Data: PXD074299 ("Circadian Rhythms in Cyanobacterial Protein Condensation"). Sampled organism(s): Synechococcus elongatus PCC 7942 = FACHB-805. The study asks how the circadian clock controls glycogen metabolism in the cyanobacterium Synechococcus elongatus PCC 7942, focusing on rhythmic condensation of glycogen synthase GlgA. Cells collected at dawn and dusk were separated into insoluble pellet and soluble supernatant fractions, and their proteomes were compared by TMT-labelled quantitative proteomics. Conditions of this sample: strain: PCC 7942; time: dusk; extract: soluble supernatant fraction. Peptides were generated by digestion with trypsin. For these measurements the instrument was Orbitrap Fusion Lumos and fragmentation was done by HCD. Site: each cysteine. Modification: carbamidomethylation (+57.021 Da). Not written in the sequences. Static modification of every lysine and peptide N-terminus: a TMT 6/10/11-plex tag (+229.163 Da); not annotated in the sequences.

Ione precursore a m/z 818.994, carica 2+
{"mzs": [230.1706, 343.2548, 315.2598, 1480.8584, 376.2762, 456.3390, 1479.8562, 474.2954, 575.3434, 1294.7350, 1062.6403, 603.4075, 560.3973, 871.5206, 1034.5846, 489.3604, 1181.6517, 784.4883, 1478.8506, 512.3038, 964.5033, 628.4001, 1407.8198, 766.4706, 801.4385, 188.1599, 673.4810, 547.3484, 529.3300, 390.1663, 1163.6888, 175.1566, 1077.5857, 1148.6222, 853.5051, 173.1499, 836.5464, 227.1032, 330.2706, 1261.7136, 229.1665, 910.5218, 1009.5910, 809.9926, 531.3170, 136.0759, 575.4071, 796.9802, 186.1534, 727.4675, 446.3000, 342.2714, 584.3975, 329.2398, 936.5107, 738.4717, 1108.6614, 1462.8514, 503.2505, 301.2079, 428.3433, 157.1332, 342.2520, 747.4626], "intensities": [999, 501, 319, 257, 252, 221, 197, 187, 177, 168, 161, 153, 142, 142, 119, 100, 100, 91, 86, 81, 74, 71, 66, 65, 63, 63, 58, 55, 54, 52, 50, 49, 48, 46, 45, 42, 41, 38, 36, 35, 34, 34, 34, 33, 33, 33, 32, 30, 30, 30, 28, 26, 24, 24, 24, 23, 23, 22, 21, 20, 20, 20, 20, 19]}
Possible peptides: {"LMTPEYIALK": "firm"}
Theoretical neutral mass: 1635.9675 Da; Intensity explained: 60%; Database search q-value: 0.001; Species: Synechococcus elongatus
Fragment matches: 136.0759 is imm Y; 227.1032 is int. PE; 230.1706 is tag ion; 315.2598 is a1; 343.2548 is b1; 376.2762 is y1; 390.1663 is int. PEY; 446.3000 is a2; 474.2954 is b2; 489.3604 is y2; 503.2505 is int. PEYI; 547.3484 is a3; 560.3973 is y3; 575.3434 is b3; 673.4810 is y4; 801.4385 is b5; 809.9926 is prec-H2O++; 836.5464 is y5; 936.5107 is a6; 964.5033 is b6; 1062.6403 is y7; 1077.5857 is b7; 1148.6222 is b8; 1163.6888 is y8; 1261.7136 is b9; 1294.7350 is y9